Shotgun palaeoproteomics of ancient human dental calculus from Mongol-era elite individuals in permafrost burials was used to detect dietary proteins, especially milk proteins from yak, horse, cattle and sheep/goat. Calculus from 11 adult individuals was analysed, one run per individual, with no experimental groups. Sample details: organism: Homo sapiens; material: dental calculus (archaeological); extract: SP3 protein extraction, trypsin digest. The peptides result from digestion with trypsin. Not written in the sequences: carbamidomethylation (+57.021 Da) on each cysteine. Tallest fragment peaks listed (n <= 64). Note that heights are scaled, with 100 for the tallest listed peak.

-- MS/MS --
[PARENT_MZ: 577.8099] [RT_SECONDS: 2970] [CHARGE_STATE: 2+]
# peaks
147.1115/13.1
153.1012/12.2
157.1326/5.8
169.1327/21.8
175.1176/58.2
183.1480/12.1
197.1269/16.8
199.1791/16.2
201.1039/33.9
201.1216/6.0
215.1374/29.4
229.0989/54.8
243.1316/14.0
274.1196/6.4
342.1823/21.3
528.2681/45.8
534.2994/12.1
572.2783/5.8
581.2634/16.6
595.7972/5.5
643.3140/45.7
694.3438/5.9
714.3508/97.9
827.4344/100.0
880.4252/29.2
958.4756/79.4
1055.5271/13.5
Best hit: VPMLAAYAYR
Est. probability: 90%
Modified residues: none; Calculated mass: 1153.5954 Da; Error: +8.5 ppm; Explained intensity: 76%; Bonds covered: 7 of 9; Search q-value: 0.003; Precursor neutral mass: 1153.605 Da; Residues the ladder does not order: Y7-Y9
Peak labels: {"y7": 827.4344, "y6": 714.3508, "y8": 958.4756, "y1": 175.1176, "internal PM": 229.0989, "y9²⁺": 528.2681, "y5": 643.3140, "internal PM-CO": 201.1039, "a2": 169.1327, "internal PML": 342.1823, "b2": 197.1269, "y9": 1055.5271, "y4": 572.2783}